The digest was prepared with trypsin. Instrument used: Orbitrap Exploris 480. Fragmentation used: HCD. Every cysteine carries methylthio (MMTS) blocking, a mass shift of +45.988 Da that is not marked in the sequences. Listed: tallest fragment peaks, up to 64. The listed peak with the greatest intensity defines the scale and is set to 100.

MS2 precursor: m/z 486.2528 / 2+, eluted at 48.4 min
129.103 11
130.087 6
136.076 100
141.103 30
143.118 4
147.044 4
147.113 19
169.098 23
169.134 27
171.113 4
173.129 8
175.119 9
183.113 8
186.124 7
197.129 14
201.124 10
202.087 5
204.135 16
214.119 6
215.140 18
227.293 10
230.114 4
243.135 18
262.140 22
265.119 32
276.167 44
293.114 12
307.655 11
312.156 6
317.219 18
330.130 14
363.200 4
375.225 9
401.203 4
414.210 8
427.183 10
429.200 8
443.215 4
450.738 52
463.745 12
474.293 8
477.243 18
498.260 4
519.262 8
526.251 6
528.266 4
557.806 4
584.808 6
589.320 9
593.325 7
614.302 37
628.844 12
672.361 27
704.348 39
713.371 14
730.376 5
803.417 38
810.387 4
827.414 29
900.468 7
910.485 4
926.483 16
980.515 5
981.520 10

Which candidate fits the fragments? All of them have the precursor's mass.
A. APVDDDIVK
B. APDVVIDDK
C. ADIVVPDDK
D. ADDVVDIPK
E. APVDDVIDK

Option E.

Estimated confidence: 90%
Fragment matches:
y1 147.113
y2 262.140
y3 375.225
y4 474.293
y5 589.320
y6 704.348
y7 803.417
y8 900.468
y8^2 450.738
b2 169.098
y1-H2O 129.103
y1-NH3 130.087
a2 141.103
PVD internal 312.156
VDD internal 330.130
PVDD internal 427.183
VDDV internal 429.200
DDVI internal 443.215
PVDDV internal 526.251